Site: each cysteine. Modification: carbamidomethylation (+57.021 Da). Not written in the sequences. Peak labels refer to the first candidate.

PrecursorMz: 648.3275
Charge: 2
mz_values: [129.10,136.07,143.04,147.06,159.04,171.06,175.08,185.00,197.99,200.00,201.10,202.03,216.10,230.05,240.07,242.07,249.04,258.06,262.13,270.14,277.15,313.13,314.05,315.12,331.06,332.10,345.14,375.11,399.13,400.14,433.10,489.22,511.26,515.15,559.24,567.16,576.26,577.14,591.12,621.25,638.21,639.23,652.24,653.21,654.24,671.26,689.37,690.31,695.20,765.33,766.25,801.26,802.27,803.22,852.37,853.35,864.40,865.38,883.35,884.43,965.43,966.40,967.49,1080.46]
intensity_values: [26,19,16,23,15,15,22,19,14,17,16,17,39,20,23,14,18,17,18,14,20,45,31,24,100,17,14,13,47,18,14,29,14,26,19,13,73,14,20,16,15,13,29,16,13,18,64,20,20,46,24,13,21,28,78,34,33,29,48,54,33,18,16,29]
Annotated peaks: [(147.06, "y1"), (262.13, "y2"), (375.11, "y3"), (489.22, "y4"), (576.26, "y5"), (689.37, "y6"), (345.14, "y6++"), (852.37, "y7"), (965.43, "y8"), (1080.46, "y9"), (216.10, "b2"), (331.06, "b3"), (129.10, "y1-H2O"), (559.24, "y5-NH3"), (197.99, "b2-H2O"), (313.13, "b3-H2O"), (136.07, "imm(Y)"), (577.14, "y5 13C"), (690.31, "y6 13C"), (853.35, "y7 13C"), (966.40, "y8 13C")]
Sequence: TNDLYLSNLDK (99%)
Mods: none
Matched intensity: 44%
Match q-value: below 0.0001
Protein: Protein serine/threonine phosphatase (Tery_3509, Q10YS5)

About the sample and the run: Source organism: Trichodesmium erythraeum IMS101. The digest was prepared with trypsin. Spectra from Orbitrap Fusion. Fragment m/z values are accurate only to about 0.5.